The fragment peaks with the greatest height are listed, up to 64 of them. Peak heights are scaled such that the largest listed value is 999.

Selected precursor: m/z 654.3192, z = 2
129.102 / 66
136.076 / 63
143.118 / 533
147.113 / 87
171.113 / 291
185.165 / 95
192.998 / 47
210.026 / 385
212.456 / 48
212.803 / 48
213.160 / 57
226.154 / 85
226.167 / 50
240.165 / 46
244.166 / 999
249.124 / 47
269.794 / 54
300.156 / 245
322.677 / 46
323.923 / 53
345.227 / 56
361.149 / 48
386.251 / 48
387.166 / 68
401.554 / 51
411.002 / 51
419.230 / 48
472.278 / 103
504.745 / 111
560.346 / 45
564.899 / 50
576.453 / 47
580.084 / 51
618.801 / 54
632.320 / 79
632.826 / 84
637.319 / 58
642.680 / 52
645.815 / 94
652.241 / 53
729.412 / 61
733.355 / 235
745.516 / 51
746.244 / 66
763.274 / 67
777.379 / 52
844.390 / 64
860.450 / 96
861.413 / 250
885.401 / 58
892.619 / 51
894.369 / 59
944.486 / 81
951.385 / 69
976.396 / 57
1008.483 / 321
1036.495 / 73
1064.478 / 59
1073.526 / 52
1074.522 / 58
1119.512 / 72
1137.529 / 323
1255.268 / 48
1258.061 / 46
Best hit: AVEFQNM(ox)DIPK
How sure: 99%
Calculated mass: 1306.6227 Da
Bonds covered: 9 of 10
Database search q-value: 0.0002
From protein: DNA-directed RNA polymerase subunit beta' (rpoC, Q3ZX00)
Location: 630-640
Taxon: Dehalococcoides mccartyi
Observed mass: 1306.624 Da
Order not fixed by the main ion series: N6-M7
Assignments: 129.102 y1-H2O; 143.118 a2; 147.113 y1; 171.113 b2; 226.154 y2-H2O; 244.166 y2; 300.156 b3; 472.278 y4; 504.745 y8++; 618.801 y10++; 733.355 y6; 844.390 y7-NH3; 861.413 y7; 944.486 y8-CH4SO; 951.385 b8; 1008.483 y8; 1064.478 b9; 1073.526 y9-CH4SO; 1074.522 y9-CH4SO isotope; 1119.512 y9-H2O; 1137.529 y9

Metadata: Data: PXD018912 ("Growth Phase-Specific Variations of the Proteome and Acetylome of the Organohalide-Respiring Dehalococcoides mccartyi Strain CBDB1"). The specimen is from Dehalococcoides mccartyi CBDB1. Sample details: strain: CBDB1; material: cells; medium: carbonate-buffered synthetic medium with acetate, hydrogen and 1,2,3-trichlorobenzene. Digestion of the proteins employed trypsin.